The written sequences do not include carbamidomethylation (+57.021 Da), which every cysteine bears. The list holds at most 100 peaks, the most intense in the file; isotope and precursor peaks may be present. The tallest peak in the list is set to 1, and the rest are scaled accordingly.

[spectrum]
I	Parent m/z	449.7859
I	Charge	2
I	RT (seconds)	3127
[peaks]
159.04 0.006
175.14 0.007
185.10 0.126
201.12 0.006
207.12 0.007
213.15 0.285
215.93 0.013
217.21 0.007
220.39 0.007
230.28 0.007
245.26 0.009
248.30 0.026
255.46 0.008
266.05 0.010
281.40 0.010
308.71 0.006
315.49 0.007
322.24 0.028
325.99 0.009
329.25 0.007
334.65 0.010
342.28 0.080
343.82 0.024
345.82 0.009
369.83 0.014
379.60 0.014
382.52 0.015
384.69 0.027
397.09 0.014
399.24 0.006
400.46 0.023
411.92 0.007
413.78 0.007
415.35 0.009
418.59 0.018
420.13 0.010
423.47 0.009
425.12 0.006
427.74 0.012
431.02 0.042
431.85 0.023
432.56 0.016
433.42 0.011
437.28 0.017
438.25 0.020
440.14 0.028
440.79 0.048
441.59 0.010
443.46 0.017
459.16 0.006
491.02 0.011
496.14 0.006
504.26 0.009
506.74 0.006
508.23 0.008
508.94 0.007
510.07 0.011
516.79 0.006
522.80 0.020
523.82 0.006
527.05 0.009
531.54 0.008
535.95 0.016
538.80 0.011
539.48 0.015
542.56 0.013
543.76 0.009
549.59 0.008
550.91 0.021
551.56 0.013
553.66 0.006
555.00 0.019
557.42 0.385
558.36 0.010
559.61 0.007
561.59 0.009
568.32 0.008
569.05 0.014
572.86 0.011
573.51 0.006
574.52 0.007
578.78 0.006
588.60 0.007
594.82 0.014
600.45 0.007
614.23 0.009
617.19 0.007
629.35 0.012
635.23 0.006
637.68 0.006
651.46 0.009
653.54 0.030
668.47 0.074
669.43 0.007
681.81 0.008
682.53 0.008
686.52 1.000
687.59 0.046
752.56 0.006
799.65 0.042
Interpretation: VLEPVLTK
How sure: almost certain
Chemical formula: C42H75N9O12 | Mass error: +4.1 ppm | Cleavages seen: 4 of 7 | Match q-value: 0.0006 | Measured neutral mass: 897.557 Da
Explained peaks: 185.10 a2; 213.15 b2; 248.30 y2; 342.28 b3; 343.82 y6 2+; 400.46 y7 2+; 440.79 prec-H2O 2+; 557.42 y5; 558.36 y5 isotope; 668.47 y6-H2O; 669.43 y6-H2O isotope; 686.52 y6; 687.59 y6 isotope; 799.65 y7

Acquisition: Conditions of this sample: material: root nodule bacteroids. Enzymatic digestion was performed using trypsin. Measured on LTQ Orbitrap (CID). Fragment masses are of low resolution, good to about 0.5 m/z.